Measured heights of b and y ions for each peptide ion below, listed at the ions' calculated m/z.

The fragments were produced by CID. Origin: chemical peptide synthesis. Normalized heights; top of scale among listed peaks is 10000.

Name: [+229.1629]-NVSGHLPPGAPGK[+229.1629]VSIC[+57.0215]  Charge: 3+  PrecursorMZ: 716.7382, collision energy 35
656.368 (10000) y11 2+
837.478 (3899) b6
657.362 (1899) b12 2+
989.565 (1000) y7
724.394 (900) b5
580.325 (800) b10 2+
362.701 (500) b5 2+
419.243 (500) b6 2+
495.286 (500) y7 2+
587.335 (400) b4
809.951 (400) y14 2+
1214.677 (400) y10
467.769 (300) b7 2+
544.806 (300) b9 2+
607.842 (300) y10 2+
530.314 (200) b3
1311.729 (200) y11
559.315 (100) y9 2+
1117.624 (100) y9

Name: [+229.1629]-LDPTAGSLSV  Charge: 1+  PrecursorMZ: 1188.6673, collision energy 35
458.281 (10000) b2
1071.588 (6299) b9
871.472 (5200) b7
984.556 (4900) b8
727.419 (2200) b5
731.393 (2000) y8
656.382 (1300) b4
784.440 (1300) b6
846.420 (400) y9
343.254 (200) b1
533.293 (100) y6
555.334 (100) b3

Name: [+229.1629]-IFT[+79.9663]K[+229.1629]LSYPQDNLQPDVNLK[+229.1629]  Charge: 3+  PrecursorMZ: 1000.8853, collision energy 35
914.551 (10000) y6
817.498 (4099) y5
866.460 (3701) b10 2+
980.023 (3201) b12 2+
1044.053 (3101) b13 2+
1165.660 (2200) y16 2+
1269.736 (2000) y9
805.441 (1899) y12 2+
702.471 (1801) y4
376.276 (1500) y1
930.489 (1500) y14 2+
571.343 (1400) b5 2+
696.391 (1400) b7 2+
923.481 (1400) b11 2+
808.946 (1300) b9 2+
1042.609 (1300) y7
1391.774 (1200) b7
343.254 (1100) b1
1609.875 (1100) y12
490.323 (800) b2
671.337 (800) b3
1141.679 (800) b5
1155.693 (700) y8
1845.955 (700) b11
457.779 (600) y6 2+
603.403 (600) y3
756.915 (600) y11 2+
886.973 (600) y13 2+
1384.763 (600) y10
489.360 (500) y2
514.801 (500) b4 2+
692.885 (500) y10 2+
1199.627 (500) b16 2+
1772.938 (500) y13
521.808 (400) y7 2+
614.859 (400) b6 2+
987.031 (400) y15 2+
578.350 (300) y8 2+
1092.579 (300) b14 2+
1150.092 (300) b15 2+
1028.595 (200) b4
1228.711 (200) b6
1256.648 (200) b17 2+
1313.190 (200) b18 2+
1329.701 (200) y18 2+
1859.970 (200) y14
1512.822 (100) y11

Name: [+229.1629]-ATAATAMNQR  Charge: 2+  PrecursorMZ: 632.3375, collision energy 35
1089.556 (10000) b9
963.468 (2100) y9
544.329 (1300) b4
716.414 (1300) b6
791.383 (1200) y7
862.420 (1200) y8
847.455 (1100) b7
473.292 (1000) b3
301.207 (900) b1
720.346 (800) y6
402.255 (700) b2
961.497 (700) b8
645.377 (600) b5
619.298 (500) y5
431.714 (400) y8 2+
548.261 (400) y4
417.220 (300) y3
303.178 (200) y2
482.237 (200) y9 2+

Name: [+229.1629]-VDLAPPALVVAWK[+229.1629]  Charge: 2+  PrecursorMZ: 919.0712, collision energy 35
1209.756 (10000) y9
628.387 (6699) b4
444.266 (4099) b2
557.350 (3000) b3
1280.793 (1600) y10
1393.877 (1500) y11
633.392 (1400) y3
562.355 (1100) y2
732.461 (1000) y4
1112.703 (900) y8
605.381 (800) y9 2+
376.276 (600) y1
831.529 (600) y5
1204.750 (600) b10
1275.787 (600) b11
1508.904 (600) y12
1006.613 (500) b8
1105.682 (500) b9
893.529 (400) b7
329.239 (300) b1
725.440 (300) b5
944.613 (300) y6
1015.650 (300) y7
1461.867 (200) b12

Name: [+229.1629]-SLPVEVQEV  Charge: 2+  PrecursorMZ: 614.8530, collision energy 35
854.518 (10000) b6
982.577 (6088) b7
755.450 (3915) b5
375.187 (3479) y3
626.407 (2609) b4
430.286 (2174) b2
247.129 (1740) y2
474.256 (1304) y4
603.298 (1304) y5
799.420 (1304) y7
912.504 (870) y8

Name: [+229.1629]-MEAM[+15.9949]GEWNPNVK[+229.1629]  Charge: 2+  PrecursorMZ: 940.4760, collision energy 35
686.440 (10000) y4
1194.512 (4443) b8
376.276 (3777) y1
986.562 (3333) y6
800.483 (2888) y5
894.390 (2888) b6
490.253 (2444) b2
561.290 (1777) b3
1172.626 (1777) y8
1080.469 (1333) b7
475.344 (1111) y2
1504.676 (1111) b11
361.211 (889) b1
708.326 (889) b4
1390.699 (889) y10
589.387 (667) y3
765.347 (667) b5
1115.605 (667) y7
1319.661 (444) y9
1405.608 (444) b10
695.853 (222) y10 2+
1519.741 (222) y11

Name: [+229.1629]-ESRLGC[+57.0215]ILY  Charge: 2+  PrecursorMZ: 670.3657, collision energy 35
579.829 (10000) b8 2+
523.287 (4600) b7 2+
625.301 (1899) y5
466.745 (1600) b6 2+
981.519 (1500) y8
359.213 (900) b1
1045.566 (700) b7
295.165 (400) y2
446.245 (400) b2
602.346 (400) b3
894.487 (400) y7
386.729 (300) b5 2+
408.249 (300) y3
772.451 (300) b5
358.219 (200) b4 2+
932.482 (200) b6
1158.650 (200) b8
447.747 (100) y7 2+
491.263 (100) y8 2+
715.430 (100) b4

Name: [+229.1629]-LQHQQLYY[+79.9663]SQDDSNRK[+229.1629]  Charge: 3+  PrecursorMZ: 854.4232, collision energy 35
367.230 (10000) y4 2+
424.743 (9502) y5 2+
736.430 (4199) b4
471.313 (3899) b2
432.748 (3501) b5 2+
608.372 (3301) b3
376.276 (3201) y1
1045.978 (3000) y14 2+
733.452 (2700) y4
589.802 (2600) y8 2+
343.254 (2400) b1
792.848 (2400) y10 2+
1713.784 (2400) b11
1828.810 (2400) b12
1093.497 (2200) b15 2+
864.489 (2100) b5
711.317 (2000) y9 2+
489.290 (1899) b6 2+
977.573 (1801) b6
692.337 (1700) b8 2+
570.822 (1500) b7 2+
735.853 (1200) b9 2+
1140.636 (1200) b7
482.256 (1100) y6 2+
1178.596 (1000) y8
914.909 (900) b12 2+
848.479 (700) y5
963.506 (700) y6
1383.666 (600) b8
546.286 (500) y7 2+
913.420 (500) y12 2+
532.377 (400) y2
799.882 (400) b10 2+
1015.446 (400) b14 2+
1091.564 (400) y7
323.714 (300) y3 2+
368.719 (300) b4 2+
958.425 (300) b13 2+
1421.626 (300) y9
266.692 (200) y2 2+
1470.698 (200) b9
1584.689 (200) y10
1598.757 (200) b10
1697.773 (200) y11

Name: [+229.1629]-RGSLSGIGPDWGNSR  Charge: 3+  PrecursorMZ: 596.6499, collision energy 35
619.295 (10000) y5
585.327 (7002) b10 2+
888.396 (2900) y8
433.215 (2500) y4
479.288 (2500) b8 2+
394.235 (2300) b6 2+
831.374 (2200) y7
416.191 (1801) y7 2+
787.462 (1801) b6
450.777 (1700) b7 2+
900.546 (1700) b7
734.322 (1600) y6
444.702 (1300) y8 2+
957.568 (1100) b8
763.899 (900) b13 2+
678.367 (800) b11 2+
706.878 (700) b12 2+
807.415 (700) b14 2+
376.194 (600) y3
527.814 (500) b9 2+
365.724 (400) b5 2+
643.409 (300) b4
262.151 (200) y2
386.271 (200) b1
530.325 (200) b3
730.441 (200) b5
1058.501 (200) y10
175.119 (100) y1
322.208 (100) b4 2+
501.244 (100) y9 2+
573.270 (100) y11 2+
1001.480 (100) y9
1145.533 (100) y11

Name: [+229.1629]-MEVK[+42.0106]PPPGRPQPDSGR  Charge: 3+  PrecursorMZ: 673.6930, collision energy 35
850.953 (10000) b13 2+
319.172 (2900) y3
759.427 (2700) b4
632.358 (1200) b9 2+
765.413 (1200) y14 2+
490.253 (1100) b2
630.826 (1100) y12 2+
756.363 (1000) y7
589.322 (800) b3
829.934 (800) y15 2+
361.211 (400) b1
922.980 (400) b15 2+
531.252 (300) y5
533.773 (300) y10 2+
715.879 (300) y13 2+
582.299 (200) y11 2+
659.311 (200) y6
744.913 (200) b11 2+
856.480 (200) b5
894.469 (200) b14 2+
1050.586 (200) b7
380.217 (100) b4 2+
428.744 (100) b5 2+
525.796 (100) b7 2+

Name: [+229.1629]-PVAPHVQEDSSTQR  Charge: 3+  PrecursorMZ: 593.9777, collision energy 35
366.224 (10000) b5 2+
497.328 (7100) b3
950.417 (5801) y8
479.787 (5000) b7 2+
822.359 (4700) y7
731.440 (4600) b5
578.289 (4500) y5
544.309 (3401) b8 2+
415.758 (3201) b6 2+
693.316 (2900) y6
1049.486 (2200) y9
601.822 (1600) b9 2+
426.291 (1300) b2
642.302 (1100) y11 2+
803.407 (1000) b13 2+
830.509 (1000) b6
645.338 (900) b10 2+
491.257 (700) y4
525.247 (700) y9 2+
739.378 (500) b12 2+
404.225 (400) y3
475.712 (400) y8 2+
688.854 (300) b11 2+
175.119 (200) y1
303.178 (200) y2
677.821 (200) y12 2+
1186.545 (200) y10
727.355 (100) y13 2+